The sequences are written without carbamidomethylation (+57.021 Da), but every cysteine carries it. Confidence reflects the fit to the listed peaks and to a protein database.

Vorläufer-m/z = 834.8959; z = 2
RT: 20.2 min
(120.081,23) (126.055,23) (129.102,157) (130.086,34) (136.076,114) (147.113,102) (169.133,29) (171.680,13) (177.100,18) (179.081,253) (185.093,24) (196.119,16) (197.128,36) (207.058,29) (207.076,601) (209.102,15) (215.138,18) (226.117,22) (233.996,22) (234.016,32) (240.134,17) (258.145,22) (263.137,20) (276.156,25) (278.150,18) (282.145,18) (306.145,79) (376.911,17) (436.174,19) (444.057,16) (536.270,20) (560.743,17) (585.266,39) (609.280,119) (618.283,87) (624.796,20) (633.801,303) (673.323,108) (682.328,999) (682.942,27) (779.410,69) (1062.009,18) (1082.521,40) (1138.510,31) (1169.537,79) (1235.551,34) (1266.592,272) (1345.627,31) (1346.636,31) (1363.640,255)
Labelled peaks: 129.102 [y1-18] | 130.086 [y1-17] | 136.076 [imm. Y] | 147.113 [y1] | 169.133 [int VP-28] | 179.081 [a1] | 185.093 [int PS] | 197.128 [int VP] | 207.076 [b1] | 258.145 [y2-18] | 276.156 [y2] | 278.150 [a2] | 282.145 [int PPS] | 306.145 [b2] | 536.270 [y4] | 585.266 [y10^2] | 624.796 [y11-18^2] | 633.801 [y11^2] | 673.323 [y12-18^2] | 682.328 [y12^2] | 779.410 [y6] | 1082.521 [y9] | 1169.537 [y10] | 1266.592 [y11] | 1345.627 [y12-18] | 1346.636 [y12-17] | 1363.640 [y12]
Top hit: [+43.0058]-YVPPSSTDRSPYEK [99%]
PTMs: carbamylation on the N-terminus | Molecular formula: C73H109N19O26 | Calculated mass: 1667.7791 Da | Precursor error: -1.1 ppm | Protein match: Mucin-1 (MUC1, P15941) | Protein positions: 1218-1231

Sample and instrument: The specimen is from Homo sapiens. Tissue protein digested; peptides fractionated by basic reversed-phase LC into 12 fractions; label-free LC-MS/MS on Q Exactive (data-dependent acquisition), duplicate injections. Sample details: material: lung tissue; clinical group: adjacent non-tumor lung; method: label-free LC-MS/MS, Q Exactive, basic reversed-phase fractionation; fraction: bRPLC fraction 03. Digestion was done with trypsin. Acquired with HCD fragmentation.